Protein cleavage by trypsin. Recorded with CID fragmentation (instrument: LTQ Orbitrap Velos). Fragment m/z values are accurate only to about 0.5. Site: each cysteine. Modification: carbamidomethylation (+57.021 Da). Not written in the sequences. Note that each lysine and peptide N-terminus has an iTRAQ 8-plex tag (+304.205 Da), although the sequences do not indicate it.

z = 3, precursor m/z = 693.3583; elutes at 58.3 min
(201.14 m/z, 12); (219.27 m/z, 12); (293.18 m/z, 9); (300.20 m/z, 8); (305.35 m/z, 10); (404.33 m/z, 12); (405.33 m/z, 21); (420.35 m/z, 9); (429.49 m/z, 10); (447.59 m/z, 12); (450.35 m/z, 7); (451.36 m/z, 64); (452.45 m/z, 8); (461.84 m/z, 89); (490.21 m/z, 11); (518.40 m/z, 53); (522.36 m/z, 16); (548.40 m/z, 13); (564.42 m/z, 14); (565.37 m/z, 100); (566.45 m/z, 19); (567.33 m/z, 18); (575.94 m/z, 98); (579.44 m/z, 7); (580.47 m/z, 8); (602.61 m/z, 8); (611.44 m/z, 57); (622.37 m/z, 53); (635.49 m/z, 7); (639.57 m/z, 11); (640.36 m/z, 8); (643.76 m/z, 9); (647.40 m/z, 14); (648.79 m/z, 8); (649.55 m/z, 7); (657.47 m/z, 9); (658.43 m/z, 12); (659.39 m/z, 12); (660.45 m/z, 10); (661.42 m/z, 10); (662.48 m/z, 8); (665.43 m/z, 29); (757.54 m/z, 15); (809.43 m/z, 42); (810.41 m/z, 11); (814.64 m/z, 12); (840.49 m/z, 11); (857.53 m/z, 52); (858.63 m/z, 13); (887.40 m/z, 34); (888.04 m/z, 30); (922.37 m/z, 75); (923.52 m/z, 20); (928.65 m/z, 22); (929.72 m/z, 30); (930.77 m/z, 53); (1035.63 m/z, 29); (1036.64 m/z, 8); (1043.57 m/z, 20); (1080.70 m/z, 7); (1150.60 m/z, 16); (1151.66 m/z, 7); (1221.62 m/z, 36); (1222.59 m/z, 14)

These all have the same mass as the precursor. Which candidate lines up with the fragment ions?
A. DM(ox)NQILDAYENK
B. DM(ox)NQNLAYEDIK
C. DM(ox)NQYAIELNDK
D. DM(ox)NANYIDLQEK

Answer A: DM(ox)NQILDAYENK.

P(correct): 0.99
Interpreted peaks:
y1	451.36
y2	565.37
y4	857.53
y4++	429.49
y5	928.65
y6	1043.57
y6++	522.36
y8++	635.49
b1	420.35
b4	809.43
b5	922.37
b5++	461.84
b6	1035.63
b6++	518.40
b7	1150.60
b7++	575.94
b8	1221.62
b8++	611.44
b10++	757.54
b11++	814.64
y2-NH3	548.40
y4-NH3	840.49
y1 isotope	452.45
y2 isotope	566.45
b4 isotope	810.41
y4 isotope	858.63
b5 isotope	923.52
b6 isotope	1036.64
b7 isotope	1151.66
b8 isotope	1222.59